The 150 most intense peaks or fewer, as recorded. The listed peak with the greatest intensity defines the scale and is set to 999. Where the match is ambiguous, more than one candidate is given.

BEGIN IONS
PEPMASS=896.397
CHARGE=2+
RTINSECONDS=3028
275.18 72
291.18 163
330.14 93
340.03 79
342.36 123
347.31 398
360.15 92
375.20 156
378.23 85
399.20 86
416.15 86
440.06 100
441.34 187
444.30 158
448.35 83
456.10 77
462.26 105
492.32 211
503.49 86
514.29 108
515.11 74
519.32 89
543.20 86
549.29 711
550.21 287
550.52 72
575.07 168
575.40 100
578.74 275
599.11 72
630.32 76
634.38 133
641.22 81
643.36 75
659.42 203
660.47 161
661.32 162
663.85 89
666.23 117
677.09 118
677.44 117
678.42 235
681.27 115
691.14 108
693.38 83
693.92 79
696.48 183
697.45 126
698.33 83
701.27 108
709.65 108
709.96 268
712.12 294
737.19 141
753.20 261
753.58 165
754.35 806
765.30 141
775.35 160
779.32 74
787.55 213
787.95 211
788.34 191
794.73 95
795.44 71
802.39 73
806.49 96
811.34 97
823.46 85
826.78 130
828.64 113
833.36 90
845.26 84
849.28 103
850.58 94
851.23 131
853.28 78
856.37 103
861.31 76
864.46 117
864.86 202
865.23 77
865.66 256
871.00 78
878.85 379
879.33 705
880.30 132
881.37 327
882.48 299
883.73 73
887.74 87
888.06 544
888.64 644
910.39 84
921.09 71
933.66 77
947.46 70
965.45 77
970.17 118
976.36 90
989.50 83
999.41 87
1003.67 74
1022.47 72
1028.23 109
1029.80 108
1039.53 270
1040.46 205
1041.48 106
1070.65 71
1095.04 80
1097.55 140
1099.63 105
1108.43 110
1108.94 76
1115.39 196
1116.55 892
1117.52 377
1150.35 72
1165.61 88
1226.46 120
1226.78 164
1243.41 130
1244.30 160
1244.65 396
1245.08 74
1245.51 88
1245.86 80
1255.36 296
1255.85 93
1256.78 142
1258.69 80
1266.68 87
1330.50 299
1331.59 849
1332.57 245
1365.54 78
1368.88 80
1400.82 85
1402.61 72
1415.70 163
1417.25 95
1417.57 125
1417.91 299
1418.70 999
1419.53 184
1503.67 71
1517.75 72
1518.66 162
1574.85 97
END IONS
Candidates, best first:
* FAGVSSQSM[Oxidation]QGFGNSGSK, probability 0.99
Share of listed intensity explained: 19% | Cleavages seen: 10 of 17 | Protein: ENTH domain-containing protein (AB1Y20_006029, A0AB34J237) | Residues: 206-223 | Protein's organism: Prymnesium parvum | Observed mass: 1790.779 Da
Peak labels: 291.18 y3, 347.31 a4, 375.20 b4, 378.23 y4, 441.34 y9²⁺, 444.30 b5-H2O, 462.26 b5, 492.32 y5, 549.29 y6 or b6, 659.42 b7-H2O, 677.44 b7, 696.48 y7, 753.20 y8, 787.55 y16²⁺, 881.37 y9, 1022.47 b10-NH3, 1039.53 b10, 1040.46 b10 M+1, 1115.39 y11, 1226.46 b12-NH3 or y12-NH3, 1243.41 y12 or b12, 1330.50 y13, 1417.57 y14

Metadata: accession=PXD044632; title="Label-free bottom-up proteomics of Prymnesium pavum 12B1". The sample material stems from Prymnesium parvum. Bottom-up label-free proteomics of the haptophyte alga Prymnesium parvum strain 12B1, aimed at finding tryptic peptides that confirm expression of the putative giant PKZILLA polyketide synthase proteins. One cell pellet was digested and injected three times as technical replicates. Sample details: strain: 12B1; material: lyophilized cell pellet; extract: tryptic peptides (urea/SDS lysate). The protease used was trypsin. Which instrument and fragmentation? Orbitrap Fusion and CID. Fragment masses are of low resolution, good to about 0.5 m/z.